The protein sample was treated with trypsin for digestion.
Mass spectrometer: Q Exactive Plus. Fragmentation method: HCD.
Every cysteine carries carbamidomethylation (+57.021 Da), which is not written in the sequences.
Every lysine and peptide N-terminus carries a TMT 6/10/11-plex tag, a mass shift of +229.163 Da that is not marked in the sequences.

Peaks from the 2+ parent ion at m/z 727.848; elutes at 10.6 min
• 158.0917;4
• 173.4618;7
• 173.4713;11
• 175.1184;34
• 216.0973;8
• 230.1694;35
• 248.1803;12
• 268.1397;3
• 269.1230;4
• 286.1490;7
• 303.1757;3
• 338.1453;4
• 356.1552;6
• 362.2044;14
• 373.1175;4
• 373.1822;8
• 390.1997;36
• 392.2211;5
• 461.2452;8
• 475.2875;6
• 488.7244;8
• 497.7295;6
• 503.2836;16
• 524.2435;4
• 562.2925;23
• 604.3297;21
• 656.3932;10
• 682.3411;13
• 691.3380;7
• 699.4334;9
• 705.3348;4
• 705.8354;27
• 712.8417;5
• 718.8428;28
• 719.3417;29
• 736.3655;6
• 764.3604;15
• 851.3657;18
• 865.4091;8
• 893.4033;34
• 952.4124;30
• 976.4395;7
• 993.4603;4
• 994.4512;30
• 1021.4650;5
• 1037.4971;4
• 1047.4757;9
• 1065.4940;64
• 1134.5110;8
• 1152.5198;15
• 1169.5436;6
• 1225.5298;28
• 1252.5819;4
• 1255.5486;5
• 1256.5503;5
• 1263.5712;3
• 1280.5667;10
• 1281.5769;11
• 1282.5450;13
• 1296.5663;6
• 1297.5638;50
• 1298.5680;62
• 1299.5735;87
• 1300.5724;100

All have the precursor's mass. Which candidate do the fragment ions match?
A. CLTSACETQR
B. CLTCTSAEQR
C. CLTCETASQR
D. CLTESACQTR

Answer: C
Looking at matched b and y ions, we get 10 for A, 13 for B, 16 for C and 8 for D.

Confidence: 99%
Identified fragments: 175.1184 is y1, 303.1757 is y2, 461.2452 is y4, 562.2925 is y5, 691.3380 is y6, 851.3657 is y7, 952.4124 is y8, 390.1997 is b1, 503.2836 is b2, 604.3297 is b3, 764.3604 is b4, 893.4033 is b5, 994.4512 is b6, 1065.4940 is b7, 1152.5198 is b8, 1280.5667 is b9, 158.0917 is y1-NH3, 286.1490 is y2-NH3, 373.1822 is y3-NH3, 524.2435 is y9-H2O++, 976.4395 is b6-H2O, 1047.4757 is b7-H2O, 1134.5110 is b8-H2O, 362.2044 is a1, 475.2875 is a2, 736.3655 is a4, 865.4091 is a5, 1037.4971 is a7, 1252.5819 is a9, 718.8428 is precursor-H2O++, 719.3417 is precursor-NH3++, 216.0973 is int SQ, 230.1694 is whole tag, 1281.5769 is b9 isotope